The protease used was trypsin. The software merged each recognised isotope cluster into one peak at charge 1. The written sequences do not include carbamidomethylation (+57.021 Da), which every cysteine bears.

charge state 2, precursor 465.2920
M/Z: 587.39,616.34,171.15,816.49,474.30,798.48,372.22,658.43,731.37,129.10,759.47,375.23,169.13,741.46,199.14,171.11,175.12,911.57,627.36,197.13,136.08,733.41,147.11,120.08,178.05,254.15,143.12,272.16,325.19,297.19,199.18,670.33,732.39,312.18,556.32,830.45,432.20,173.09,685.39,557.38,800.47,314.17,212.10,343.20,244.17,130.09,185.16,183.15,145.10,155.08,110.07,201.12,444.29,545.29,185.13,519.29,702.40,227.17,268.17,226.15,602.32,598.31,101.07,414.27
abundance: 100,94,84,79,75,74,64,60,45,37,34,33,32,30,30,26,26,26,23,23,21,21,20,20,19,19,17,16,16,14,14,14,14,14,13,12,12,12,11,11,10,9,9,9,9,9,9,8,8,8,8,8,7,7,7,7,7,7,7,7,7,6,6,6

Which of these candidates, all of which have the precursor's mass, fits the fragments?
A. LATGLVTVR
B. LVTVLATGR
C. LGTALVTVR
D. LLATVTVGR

Final answer: C, LGTALVTVR. b and y ions with a match: 7 for A, 2 for B, 10 for C and 3 for D.

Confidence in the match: 99%
Peaks accounted for: 175.12 -> y1, 375.23 -> y3, 474.30 -> y4, 587.39 -> y5, 658.43 -> y6, 759.47 -> y7, 816.49 -> y8, 171.11 -> b2, 272.16 -> b3, 343.20 -> b4, 741.46 -> y7-H2O, 798.48 -> y8-H2O, 254.15 -> b3-H2O, 325.19 -> b4-H2O, 143.12 -> a2, 244.17 -> a3, 145.10 -> int. TA-CO, 155.08 -> int. TA-H2O, 173.09 -> int. TA, 185.13 -> int. AL, 201.12 -> int. VT